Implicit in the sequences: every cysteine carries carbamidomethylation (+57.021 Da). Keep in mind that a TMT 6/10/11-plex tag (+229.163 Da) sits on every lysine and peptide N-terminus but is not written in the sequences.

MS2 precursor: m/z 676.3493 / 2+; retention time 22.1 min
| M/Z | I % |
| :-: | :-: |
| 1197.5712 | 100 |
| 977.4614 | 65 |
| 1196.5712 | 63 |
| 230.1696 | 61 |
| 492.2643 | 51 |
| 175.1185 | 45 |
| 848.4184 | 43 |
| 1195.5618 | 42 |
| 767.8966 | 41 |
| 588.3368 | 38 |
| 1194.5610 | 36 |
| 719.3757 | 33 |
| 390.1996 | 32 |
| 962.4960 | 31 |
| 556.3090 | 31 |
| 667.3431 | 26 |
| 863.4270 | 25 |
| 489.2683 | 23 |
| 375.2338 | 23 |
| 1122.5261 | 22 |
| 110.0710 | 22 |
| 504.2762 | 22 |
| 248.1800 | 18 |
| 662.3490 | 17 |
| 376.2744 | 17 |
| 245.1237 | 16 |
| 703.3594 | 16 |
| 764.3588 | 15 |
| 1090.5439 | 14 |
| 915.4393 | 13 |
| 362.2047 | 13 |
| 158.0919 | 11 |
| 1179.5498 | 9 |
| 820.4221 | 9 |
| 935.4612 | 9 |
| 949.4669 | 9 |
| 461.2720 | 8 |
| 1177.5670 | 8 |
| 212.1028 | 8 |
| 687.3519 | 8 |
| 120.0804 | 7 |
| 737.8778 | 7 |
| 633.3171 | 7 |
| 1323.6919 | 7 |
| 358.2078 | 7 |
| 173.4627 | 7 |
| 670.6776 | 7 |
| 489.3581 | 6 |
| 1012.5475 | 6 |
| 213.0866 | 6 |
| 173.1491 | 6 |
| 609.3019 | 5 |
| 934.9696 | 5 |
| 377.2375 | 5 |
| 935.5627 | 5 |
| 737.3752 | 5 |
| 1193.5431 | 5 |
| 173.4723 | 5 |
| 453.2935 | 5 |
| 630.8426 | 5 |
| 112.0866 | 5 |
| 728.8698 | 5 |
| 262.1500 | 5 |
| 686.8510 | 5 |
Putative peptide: CVVMEELSR (0.99)
Calculated mass: 1350.6838 Da | Bonds covered: 8 of 8 | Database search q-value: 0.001 | From protein: Isovaleryl-CoA dehydrogenase-like protein (CTHT_0013310, G0S1E5) | Position in protein: 119-127 | Protein's organism: Chaetomium thermophilum | Neutral mass: 1350.684 Da | Order taken from the database: none
Annotated peaks:
175.12: y1
262.15: y2
375.23: y3
504.28: y4
633.32: y5
764.36: y6
863.43: y7
962.50: y8
390.20: b1
489.27: b2
588.34: b3
719.38: b4
848.42: b5
977.46: b6
1090.54: b7
1177.57: b8
158.09: y1-NH3
245.12: y2-NH3
358.21: y3-NH3
362.20: a1
461.27: a2
820.42: a5
949.47: a6
667.34: p-H2O^2
112.09: immonium R-NH3
230.17: tag ion

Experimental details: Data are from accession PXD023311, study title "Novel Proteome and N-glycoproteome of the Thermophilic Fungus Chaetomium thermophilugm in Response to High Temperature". In terms of species, the sample is from Thermochaetoides thermophila. Proteolytic enzyme: trypsin. For these measurements the instrument was Q Exactive Plus and fragmentation was done by HCD.